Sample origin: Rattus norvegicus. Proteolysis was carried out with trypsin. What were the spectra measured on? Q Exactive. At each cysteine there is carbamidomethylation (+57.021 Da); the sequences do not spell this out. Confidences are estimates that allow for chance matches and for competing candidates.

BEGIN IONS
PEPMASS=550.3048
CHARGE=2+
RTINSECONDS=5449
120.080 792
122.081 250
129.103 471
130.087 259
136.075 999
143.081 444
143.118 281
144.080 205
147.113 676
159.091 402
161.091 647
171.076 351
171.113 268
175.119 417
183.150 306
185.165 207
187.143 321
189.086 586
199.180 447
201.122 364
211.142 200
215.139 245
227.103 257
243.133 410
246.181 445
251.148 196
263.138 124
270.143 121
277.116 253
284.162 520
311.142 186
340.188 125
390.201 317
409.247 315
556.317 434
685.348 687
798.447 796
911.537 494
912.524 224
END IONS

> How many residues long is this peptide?
9 residues long.

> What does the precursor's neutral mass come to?
Mass (neutral) 1098.595 Da, computed as (m/z − 1.00728) × 2.

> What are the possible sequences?
* STLLEFYVK 0.99

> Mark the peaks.
immonium F 120.080; y1-H2O 129.103; y1-NH3 130.087; immonium Y 136.075; y1 147.113; a2 161.091; b2-H2O 171.076; internal-TL-CO 187.143; b2 189.086; internal-TL 215.139; internal-LE 243.133; y2 246.181; internal-YV 263.138; y4-NH3^2+ 270.143; b3-H2O 284.162; internal-FY 311.142; internal-LEF 390.201; y3 409.247; y4 556.317; y5 685.348; y6 798.447; y7 911.537